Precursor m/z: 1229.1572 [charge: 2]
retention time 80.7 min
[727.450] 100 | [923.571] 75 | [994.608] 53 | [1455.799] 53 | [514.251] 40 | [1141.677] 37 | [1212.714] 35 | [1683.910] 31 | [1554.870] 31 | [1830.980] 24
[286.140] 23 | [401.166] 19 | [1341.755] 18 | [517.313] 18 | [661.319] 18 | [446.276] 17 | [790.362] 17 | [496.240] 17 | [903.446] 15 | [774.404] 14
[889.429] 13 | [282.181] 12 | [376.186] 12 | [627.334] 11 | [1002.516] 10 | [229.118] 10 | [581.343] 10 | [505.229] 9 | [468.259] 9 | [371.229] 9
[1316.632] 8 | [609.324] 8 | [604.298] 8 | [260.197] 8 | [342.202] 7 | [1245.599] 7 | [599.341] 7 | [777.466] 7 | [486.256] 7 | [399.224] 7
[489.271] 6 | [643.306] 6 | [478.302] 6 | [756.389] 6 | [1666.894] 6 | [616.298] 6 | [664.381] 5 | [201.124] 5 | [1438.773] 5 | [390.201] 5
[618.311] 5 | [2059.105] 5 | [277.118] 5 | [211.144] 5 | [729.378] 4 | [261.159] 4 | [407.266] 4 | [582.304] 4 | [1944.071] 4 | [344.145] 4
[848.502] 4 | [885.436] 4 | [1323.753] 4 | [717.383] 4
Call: IGDIDLFEVNEAFAPVPLAWLK (99%)
Theoretical neutral mass: 2456.2991 Da; Precursor error: +0.3 ppm; Residues the ladder does not order: I1-D3, P15-V16, P17-L18, L21-K22
Peak assignments:
[727.450] 100 = y6 | [923.571] 75 = y8 | [994.608] 53 = y9 | [1455.799] 53 = y13 | [514.251] 40 = b5 | [1141.677] 37 = y10 | [1212.714] 35 = y11 | [1683.910] 31 = y15 | [1554.870] 31 = y14 | [1830.980] 24 = y16
[286.140] 23 = b3 | [401.166] 19 = int(GDID) | [1341.755] 18 = y12 | [517.313] 18 = y4 | [661.319] 18 = ? | [446.276] 17 = y3 | [790.362] 17 = ? | [496.240] 17 = b5-18 | [903.446] 15 = b8 | [774.404] 14 = b7
[889.429] 13 = ? | [282.181] 12 = int(PLA) | [376.186] 12 = int(DLF) | [627.334] 11 = b6 | [1002.516] 10 = b9 | [229.118] 10 = int(DI) | [581.343] 10 = int(PLAWL) | [505.229] 9 = int(DLFE) | [468.259] 9 = int(PLAW) | [371.229] 9 = a4
[1316.632] 8 = b12 | [609.324] 8 = b6-18 | [604.298] 8 = ? | [260.197] 8 = y2 | [342.202] 7 = int(IDL) | [1245.599] 7 = b11 | [599.341] 7 = a6 | [777.466] 7 = ? | [486.256] 7 = a5 | [399.224] 7 = b4
[489.271] 6 = int(IDLF) | [643.306] 6 = ? | [478.302] 6 = int(PVPLA) | [756.389] 6 = b7-18 | [1666.894] 6 = y15-17 | [616.298] 6 = ? | [664.381] 5 = int(PVPLAW) | [201.124] 5 = int(DI-28) | [1438.773] 5 = y13-17 | [390.201] 5 = int(LFE)
[618.311] 5 = ? | [2059.105] 5 = y18 | [277.118] 5 = int(FE) | [211.144] 5 = int(PL) | [729.378] 4 = ? | [261.159] 4 = int(LF) | [407.266] 4 = int(PVPL) | [582.304] 4 = ? | [1944.071] 4 = y17 | [344.145] 4 = int(DID)
[848.502] 4 = ? | [885.436] 4 = b8-18 | [1323.753] 4 = y12-18 | [717.383] 4 = ?

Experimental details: Sample organism: Cupriavidus necator H16. Experimental condition: strain: H16 (DSM 428); genome: GCA_000009285.2; material: whole cells; setting: chemostat steady state; medium: minimal medium, ammonium limitation (fructose carbon source); dilution rate: 0.25 per hour. The proteins underwent trypsin digestion. Recorded with HCD fragmentation (instrument: Q Exactive HF).